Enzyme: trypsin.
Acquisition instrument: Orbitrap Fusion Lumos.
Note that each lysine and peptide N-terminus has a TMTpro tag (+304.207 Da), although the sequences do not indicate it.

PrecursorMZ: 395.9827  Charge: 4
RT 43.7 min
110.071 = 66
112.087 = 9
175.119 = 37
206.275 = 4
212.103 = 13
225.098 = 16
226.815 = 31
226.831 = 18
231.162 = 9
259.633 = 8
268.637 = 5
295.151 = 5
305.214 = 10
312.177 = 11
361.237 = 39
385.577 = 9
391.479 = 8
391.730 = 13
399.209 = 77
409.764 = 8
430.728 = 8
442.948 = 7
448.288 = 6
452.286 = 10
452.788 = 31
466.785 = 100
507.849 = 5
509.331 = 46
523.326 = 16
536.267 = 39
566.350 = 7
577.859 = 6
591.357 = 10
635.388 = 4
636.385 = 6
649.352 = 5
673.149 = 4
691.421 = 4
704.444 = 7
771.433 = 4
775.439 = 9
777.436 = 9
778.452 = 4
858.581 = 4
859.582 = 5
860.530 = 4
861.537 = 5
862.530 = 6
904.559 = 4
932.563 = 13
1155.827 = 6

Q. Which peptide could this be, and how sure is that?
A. RFLPNLHSHR
Chance of being right: 0.99

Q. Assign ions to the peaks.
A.
immonium H: 110.071
immonium R-NH3: 112.087
y1: 175.119
PN internal: 212.103
HS internal: 225.098
b1++: 231.162
y4-H2O++: 259.633
y4++: 268.637
y2-NH3: 295.151
tag ion: 305.214
y2: 312.177
b3++: 361.237
precursor-H2O++++: 391.479
precursor-NH3++++: 391.730
y3: 399.209
b4++: 409.764
y7++: 430.728
b5++: 466.785
b6++: 523.326
y4: 536.267
b2-NH3: 591.357
y5: 649.352
b3-NH3: 704.444
b5: 932.563